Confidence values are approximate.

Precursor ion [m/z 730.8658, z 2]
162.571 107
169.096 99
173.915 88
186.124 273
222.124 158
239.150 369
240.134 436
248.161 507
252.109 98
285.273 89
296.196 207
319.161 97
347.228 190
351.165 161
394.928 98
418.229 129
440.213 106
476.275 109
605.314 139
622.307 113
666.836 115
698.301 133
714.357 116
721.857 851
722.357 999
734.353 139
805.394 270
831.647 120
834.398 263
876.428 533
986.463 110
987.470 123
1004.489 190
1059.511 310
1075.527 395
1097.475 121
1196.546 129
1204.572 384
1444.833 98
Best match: QKEAQAAEEEVTK (confidence 0.99)
Calculated monoisotopic mass: 1459.7155 Da
Error: +1.1 ppm
Share of listed intensity explained: 68%
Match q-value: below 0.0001
Precursor neutral mass: 1459.717 Da
Stretches of unproven order: T12-K13
Fragment assignments:
- parent-NH3^2+, 722.36
- parent-H2O^2+, 721.86
- y8, 876.43
- y2, 248.16
- b2-NH3, 240.13
- y10, 1075.53
- y11, 1204.57
- b2-H2O, 239.15
- y7, 805.39
- y9, 1004.49
- y3, 347.23
- y5, 605.31
- y6, 734.35
- b11-NH3, 1196.55
- y9-NH3, 987.47
- b10-NH3, 1097.48
- y12^2+, 666.84
- y4, 476.28
- b4-NH3, 440.21

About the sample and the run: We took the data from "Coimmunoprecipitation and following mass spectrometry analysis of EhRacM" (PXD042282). This one is from Entamoeba histolytica HM-1:IMSS. Protease for the digest: trypsin. Data were collected on Orbitrap Fusion Lumos.